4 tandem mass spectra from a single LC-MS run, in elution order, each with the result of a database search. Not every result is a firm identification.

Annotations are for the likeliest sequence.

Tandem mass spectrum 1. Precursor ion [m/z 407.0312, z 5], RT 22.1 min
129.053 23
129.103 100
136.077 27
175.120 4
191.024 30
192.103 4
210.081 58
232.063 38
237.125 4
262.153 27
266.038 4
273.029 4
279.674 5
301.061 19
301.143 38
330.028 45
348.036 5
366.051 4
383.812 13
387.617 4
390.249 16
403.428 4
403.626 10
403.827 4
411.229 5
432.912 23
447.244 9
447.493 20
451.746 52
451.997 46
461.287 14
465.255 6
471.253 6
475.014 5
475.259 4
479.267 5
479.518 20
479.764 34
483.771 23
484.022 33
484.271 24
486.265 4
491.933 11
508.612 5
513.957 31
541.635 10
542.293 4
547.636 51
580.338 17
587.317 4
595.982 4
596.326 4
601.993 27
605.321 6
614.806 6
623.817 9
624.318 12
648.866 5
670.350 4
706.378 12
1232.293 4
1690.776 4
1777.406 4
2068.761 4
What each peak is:
y1	175.12
y2	262.15
y3	390.25
y4	461.29
y5++	279.67
y11++	580.34
y12++	648.87
y12+++	432.91
y13++	706.38
y13+++	471.25
y14+++	513.96
y15+++	547.64
y16+++	601.99
b13+++	491.93
b4-NH3	475.26
precursor-H2O^5	403.43
precursor-NH3^5	403.63
imm(Y)	136.08
precursor-NH3^5 M+1	403.83
Sequence: VKYTKDHTVRSTGPAKSR
Probability correct: 0.99
Molecular formula: C87H147N29O27 | Intensity explained: 28% | Stretches of unproven order: V1-K2, T8-G13

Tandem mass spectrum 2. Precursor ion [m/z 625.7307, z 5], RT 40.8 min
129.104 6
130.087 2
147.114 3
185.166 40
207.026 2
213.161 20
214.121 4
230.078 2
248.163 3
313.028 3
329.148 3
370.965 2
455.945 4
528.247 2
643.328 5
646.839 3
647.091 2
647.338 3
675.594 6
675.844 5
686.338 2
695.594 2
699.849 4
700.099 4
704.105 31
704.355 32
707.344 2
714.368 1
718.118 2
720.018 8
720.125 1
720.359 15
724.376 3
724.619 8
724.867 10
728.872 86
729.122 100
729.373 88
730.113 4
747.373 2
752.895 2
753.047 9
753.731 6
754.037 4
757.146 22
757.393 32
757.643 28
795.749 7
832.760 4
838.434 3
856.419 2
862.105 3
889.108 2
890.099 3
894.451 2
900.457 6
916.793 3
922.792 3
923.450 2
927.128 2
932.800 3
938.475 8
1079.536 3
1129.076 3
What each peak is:
y1	147.11
y2	248.16
y15+++	643.33
y16+++	686.34
y17++	1079.54
y17+++	720.02
y18++	1129.08
y18+++	753.05
y19+++	795.75
y20+++	838.43
y21+++	862.11
y22+++	900.46
y23+++	938.48
b2	213.16
y1-H2O	129.10
y1-NH3	130.09
a2	185.17
y17+++ M+1	720.36
Sequence: VLVNDAQKVTEGQQERLERQHWTMTK
Probability correct: 0.90
Molecular formula: C133H218N42O43S | Intensity explained: 21% | Stretches of unproven order: V1-L2, G12-M24

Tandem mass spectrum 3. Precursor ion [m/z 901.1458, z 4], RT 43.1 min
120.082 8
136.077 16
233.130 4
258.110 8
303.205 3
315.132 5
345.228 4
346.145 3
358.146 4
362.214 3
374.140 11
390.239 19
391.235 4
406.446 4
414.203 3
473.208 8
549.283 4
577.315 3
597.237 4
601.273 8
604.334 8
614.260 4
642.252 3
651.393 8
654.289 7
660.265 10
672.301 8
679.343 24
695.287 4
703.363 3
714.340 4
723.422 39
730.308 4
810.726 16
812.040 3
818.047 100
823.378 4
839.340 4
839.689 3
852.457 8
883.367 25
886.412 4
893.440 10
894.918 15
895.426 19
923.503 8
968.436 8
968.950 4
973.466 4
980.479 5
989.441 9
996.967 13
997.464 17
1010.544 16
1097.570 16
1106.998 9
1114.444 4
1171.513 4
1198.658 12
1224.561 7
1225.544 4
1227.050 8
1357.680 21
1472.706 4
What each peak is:
y3	303.21
y4	390.24
y7	723.42
y7++	362.21
y8	852.46
y9	923.50
y10	1010.54
y11	1097.57
y11++	549.28
y13	1357.68
y13++	679.34
y14	1472.71
y18++	894.92
y19++	968.44
y20++	996.97
y22++	1107.00
y23++	1171.51
b4	374.14
y18-NH3++	886.41
y24-NH3++	1227.05
b11-H2O	1114.44
internal QEG	315.13
internal PME	358.15
internal VQEG	414.20
internal PHVSGV	577.32
imm(F)	120.08
imm(Y)	136.08
y18++ M+1	895.43
y20++ M+1	997.46
Sequence: [+43.0058]-Q[+0.9840]GSGSSQPMEVQEGYGFGSGDDPYSSAEPHVSGVK
Probability correct: 0.60
Also possible: [+43.0058]-QGSGSSQ[+0.9840]PMEVQEGYGFGSGDDPYSSAEPHVSGVK - 0.20; [+43.0058]-QGSGSSQPMEVQ[+0.9840]EGYGFGSGDDPYSSAEPHVSGVK - 0.10
The peaks do not settle the modification site.

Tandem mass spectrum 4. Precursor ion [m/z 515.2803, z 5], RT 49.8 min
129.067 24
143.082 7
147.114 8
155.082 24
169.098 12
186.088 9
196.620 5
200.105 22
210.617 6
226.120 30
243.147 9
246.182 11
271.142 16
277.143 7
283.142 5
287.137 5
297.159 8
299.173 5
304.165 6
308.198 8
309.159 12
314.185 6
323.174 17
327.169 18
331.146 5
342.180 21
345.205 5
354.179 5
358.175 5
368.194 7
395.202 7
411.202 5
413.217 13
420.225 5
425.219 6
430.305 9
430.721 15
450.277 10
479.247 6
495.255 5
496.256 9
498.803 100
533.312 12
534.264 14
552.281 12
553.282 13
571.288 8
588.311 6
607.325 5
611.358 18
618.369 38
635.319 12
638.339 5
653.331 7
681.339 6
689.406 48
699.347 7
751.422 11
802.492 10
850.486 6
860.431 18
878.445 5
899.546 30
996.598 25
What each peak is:
y1	147.11
y2	246.18
y4	430.31
y6	618.37
y7	689.41
y7++	345.21
y8	802.49
y9	899.55
y9++	450.28
y10	996.60
y10++	498.80
y13++	611.36
b2	129.07
b3	200.11
b4	271.14
b5	342.18
b6	413.22
b8	571.29
b9	699.35
b7-H2O	496.26
b8-H2O	553.28
b9-H2O	681.34
a4	243.15
a5	314.19
internal AA	143.08
internal PG	155.08
internal AP	169.10
internal GQ	186.09
internal QP	226.12
internal GQP	283.14
internal TGQ	287.14
internal APAG	297.16
internal PPL	308.20
internal PGAP	323.17
internal PGTA	327.17
internal AGMA	331.15
internal ATGQ	358.18
internal PGAPP	420.23
internal PGAPPL	533.31
Sequence: GAAAAATGQPGTAPAGTPGAPPLAGMAIVK
Probability correct: 0.99
Molecular formula: C112H186N32O35S | Intensity explained: 76% | Stretches of unproven order: G1-A2, T7-G8, P10-T17, P18-A20, G25-M26, A27-I28

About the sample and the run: Sample source (organism): Homo sapiens. Cleavage enzyme: trypsin. The experiment used HCD for fragmentation.